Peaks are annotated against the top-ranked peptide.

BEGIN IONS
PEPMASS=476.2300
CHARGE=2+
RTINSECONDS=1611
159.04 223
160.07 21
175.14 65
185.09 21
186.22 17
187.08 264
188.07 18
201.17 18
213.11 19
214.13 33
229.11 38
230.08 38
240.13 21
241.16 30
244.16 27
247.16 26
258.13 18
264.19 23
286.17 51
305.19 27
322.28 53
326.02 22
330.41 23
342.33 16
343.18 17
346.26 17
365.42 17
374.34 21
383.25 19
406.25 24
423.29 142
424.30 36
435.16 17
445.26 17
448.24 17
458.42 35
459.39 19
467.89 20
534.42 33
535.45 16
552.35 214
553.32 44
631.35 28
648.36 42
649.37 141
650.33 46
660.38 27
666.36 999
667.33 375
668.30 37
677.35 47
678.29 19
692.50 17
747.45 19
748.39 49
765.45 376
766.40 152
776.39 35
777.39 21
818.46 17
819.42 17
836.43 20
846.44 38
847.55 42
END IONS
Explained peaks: 175.14 = y1, 322.28 = y2, 423.29 = y3, 552.35 = y4, 666.36 = y5, 765.45 = y6, 187.08 = b2, 286.17 = b3, 777.39 = b7, 305.19 = y2-17, 406.25 = y3-17, 648.36 = y5-18, 649.37 = y5-17, 748.39 = y6-17, 159.04 = a2, 424.30 = y3 M+1, 553.32 = y4 M+1, 650.33 = y5-17 M+1, 667.33 = y5 M+1, 766.40 = y6 M+1
Plausible peptides:
#1 DAVNETFR	99%
Modifications: none | Elemental formula: C40H62N12O15 | Intensity explained: 76% | Bonds covered: 6 of 7 | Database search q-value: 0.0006 | Precursor neutral mass: 950.445 Da

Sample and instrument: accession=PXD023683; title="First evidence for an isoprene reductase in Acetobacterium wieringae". Protein digestion was performed with trypsin. Instrument = Orbitrap Fusion Lumos; fragmentation = HCD. Fragment masses are of low resolution, good to about 0.5 m/z.